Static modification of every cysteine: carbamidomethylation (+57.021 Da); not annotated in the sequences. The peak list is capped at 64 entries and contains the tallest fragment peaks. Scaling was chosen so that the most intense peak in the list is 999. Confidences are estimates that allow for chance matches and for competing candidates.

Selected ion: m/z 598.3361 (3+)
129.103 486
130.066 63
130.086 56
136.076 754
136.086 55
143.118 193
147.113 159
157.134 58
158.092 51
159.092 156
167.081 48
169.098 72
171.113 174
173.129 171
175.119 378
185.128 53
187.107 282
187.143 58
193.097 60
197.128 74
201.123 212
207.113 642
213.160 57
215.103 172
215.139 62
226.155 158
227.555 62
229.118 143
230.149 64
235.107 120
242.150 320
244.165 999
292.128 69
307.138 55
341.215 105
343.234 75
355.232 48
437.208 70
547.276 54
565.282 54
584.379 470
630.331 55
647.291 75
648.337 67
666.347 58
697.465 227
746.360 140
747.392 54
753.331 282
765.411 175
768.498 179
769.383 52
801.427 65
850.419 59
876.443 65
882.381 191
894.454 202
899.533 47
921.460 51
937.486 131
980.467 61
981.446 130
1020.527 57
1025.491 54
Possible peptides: {"TKATYTVEMALGALVPK": "99%"}
Modified residues: none | Calculated monoisotopic mass: 1791.9805 Da | Matched intensity: 48% | Bond coverage: 10 of 16 | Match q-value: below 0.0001 | From protein: Cyclase/dehydrase (MXAN_4454, Q1D3Z8) | Residues: 100-116 | Species: Myxococcus xanthus | Observed mass: 1791.986 Da | Order taken from the database: T1-K2, A3-T6, G12-L14
Assigned peaks: 129.103 y1-H2O | 130.086 y1-NH3 | 136.076 immonium Y | 147.113 y1 | 226.155 y2-H2O | 230.149 b2 | 242.150 int ALG | 244.165 y2 | 343.234 y3 | 355.232 int LGAL | 584.379 y6 | 648.337 b6-H2O | 666.347 b6 | 697.465 y7 | 747.392 b7-H2O | 765.411 b7 | 768.498 y8 | 876.443 b8-H2O | 894.454 b8 | 899.533 y9 | 1025.491 b9

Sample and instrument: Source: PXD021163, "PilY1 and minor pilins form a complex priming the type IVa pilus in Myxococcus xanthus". Species sampled: Myxococcus xanthus DK 1622. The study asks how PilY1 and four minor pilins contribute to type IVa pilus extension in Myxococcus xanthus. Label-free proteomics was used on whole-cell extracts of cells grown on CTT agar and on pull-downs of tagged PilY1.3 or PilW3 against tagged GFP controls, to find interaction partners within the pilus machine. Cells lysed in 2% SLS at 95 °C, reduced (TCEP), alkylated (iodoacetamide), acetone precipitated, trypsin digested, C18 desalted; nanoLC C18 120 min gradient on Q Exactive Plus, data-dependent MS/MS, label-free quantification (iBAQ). Recorded for this sample: strain: DK1622 derivative. The protein sample was treated with trypsin for digestion.